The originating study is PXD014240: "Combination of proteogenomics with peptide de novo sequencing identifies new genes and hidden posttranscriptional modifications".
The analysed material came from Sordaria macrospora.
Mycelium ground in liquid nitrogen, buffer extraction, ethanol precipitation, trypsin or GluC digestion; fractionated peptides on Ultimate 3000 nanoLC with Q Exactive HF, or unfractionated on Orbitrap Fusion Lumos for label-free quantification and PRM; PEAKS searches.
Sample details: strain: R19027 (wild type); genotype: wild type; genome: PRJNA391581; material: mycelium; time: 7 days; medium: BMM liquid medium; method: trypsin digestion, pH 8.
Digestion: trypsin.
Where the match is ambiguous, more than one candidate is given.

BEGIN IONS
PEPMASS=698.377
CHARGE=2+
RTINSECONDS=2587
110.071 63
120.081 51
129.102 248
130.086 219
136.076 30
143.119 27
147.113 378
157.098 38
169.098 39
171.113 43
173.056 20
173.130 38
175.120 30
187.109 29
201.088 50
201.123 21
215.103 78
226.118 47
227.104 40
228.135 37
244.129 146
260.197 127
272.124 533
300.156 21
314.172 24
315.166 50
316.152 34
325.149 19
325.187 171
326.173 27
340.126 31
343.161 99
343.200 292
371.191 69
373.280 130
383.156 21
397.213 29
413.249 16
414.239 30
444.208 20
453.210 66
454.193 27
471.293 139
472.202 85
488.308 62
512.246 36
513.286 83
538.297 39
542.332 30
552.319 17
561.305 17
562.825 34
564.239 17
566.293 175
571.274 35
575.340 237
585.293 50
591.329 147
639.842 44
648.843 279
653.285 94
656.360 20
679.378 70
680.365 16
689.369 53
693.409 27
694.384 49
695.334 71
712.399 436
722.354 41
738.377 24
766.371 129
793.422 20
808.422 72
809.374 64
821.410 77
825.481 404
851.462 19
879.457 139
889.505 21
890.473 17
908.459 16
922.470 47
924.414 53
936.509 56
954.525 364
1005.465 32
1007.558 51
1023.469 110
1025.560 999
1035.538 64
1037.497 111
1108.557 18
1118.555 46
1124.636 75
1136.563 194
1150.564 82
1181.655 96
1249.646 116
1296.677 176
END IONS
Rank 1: VN[+0.9840]GVAELHSDLIK
Est. probability: 99%
Modifications: deamidation on N2; Share of listed intensity explained: 75%; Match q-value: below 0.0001; Protein: Alpha-1,4 glucan phosphorylase (SMACR_09126, A0A8S8ZGG3); Species: Sordaria macrospora; Residues the ladder does not order: none
Peak labels: y1 at 147.113, y2 at 260.197, y3 at 373.280, y4 at 488.308, y5 at 575.340, y6 at 712.399, y7 at 825.481, y7²⁺ at 413.249, y8 at 954.525, y9 at 1025.560, y9²⁺ at 513.286, y10 at 1124.636, y10²⁺ at 562.825, y11 at 1181.655, y11²⁺ at 591.329, y12 at 1296.677, y12²⁺ at 648.843, b2 at 215.103, b3 at 272.124, b4 at 371.191, b6 at 571.274, b8 at 821.410, b9 at 908.459, b10 at 1023.469, b10²⁺ at 512.246, b11 at 1136.563, b12 at 1249.646, y1-H2O at 129.102, y1-NH3 at 130.086, y6-H2O at 694.384, y8-H2O at 936.509, y9-H2O at 1007.558, y12-H2O²⁺ at 639.842, b10-H2O at 1005.465, b11-H2O at 1118.555, a2 at 187.109, a3 at 244.129, a4 at 343.200, a8 at 793.422, a11 at 1108.557, precursor-H2O²⁺ at 689.369, int. VA-CO at 143.119, int. GV at 157.098, int. VA at 171.113, int. N[+0.9840]G at 173.056, int. AE at 201.088, int. GVA at 228.135, int. VAE at 300.156, int. AEL at 314.172, int. SDL at 316.152, int. HSD at 340.126, int. N[+0.9840]GVA at 343.161, int. LHSD at 453.210, imm H at 110.071